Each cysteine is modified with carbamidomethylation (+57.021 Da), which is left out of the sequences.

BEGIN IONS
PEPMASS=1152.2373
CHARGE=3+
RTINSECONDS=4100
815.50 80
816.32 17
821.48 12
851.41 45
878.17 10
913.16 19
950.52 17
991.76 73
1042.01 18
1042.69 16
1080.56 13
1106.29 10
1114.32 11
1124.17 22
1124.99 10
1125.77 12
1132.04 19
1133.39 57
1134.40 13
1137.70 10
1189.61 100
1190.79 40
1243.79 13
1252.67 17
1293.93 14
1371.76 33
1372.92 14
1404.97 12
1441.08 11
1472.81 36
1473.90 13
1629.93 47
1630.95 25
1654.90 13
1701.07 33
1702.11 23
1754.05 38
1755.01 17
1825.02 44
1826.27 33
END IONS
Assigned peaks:
y16^2 815.50
y17^2 851.41
b16^2 913.16
y9 950.52
y20^2 991.76
y21^2 1042.01
y22^2 1106.29
b20-18^2 1124.17
b20^2 1133.39
y12 1189.61
y12 isotope 1190.79
b10 or b23-18^2 1243.79
b23^2 1252.67
b11 1371.76
b11 isotope 1372.92
b12 1472.81
b12 isotope 1473.90
y16 1629.93
y16 isotope 1630.95
y17 1701.07
y17 isotope 1702.11
b15 1754.05
b15 isotope 1755.01
b16 1825.02
Possible identities:
1. FFNEVFRDSTQTPAIAPQSQPAATDSSVSVQK selected as M+1 (0.85)
Monoisotopic mass: 3452.6848 Da | Explained intensity: 79% | Cleavages seen: 7 of 31 | Source protein: Carnitine O-palmitoyltransferase 2, mitochondrial (Cpt2, P52825) | Protein positions: 383-414 | Measured neutral mass: 3453.690 Da (M+1 peak) | Order not fixed by the main ion series: F1-T10, P13-I15, P17-Q20, P21-A23, T24-K32

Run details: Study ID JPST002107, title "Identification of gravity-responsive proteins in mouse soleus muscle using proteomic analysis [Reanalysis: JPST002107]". The biological source of the sample is Mus musculus. The protease here was trypsin. Instrument and fragmentation method: LTQ Orbitrap Elite, CID. The fragment scans are low resolution (about ±0.5 m/z).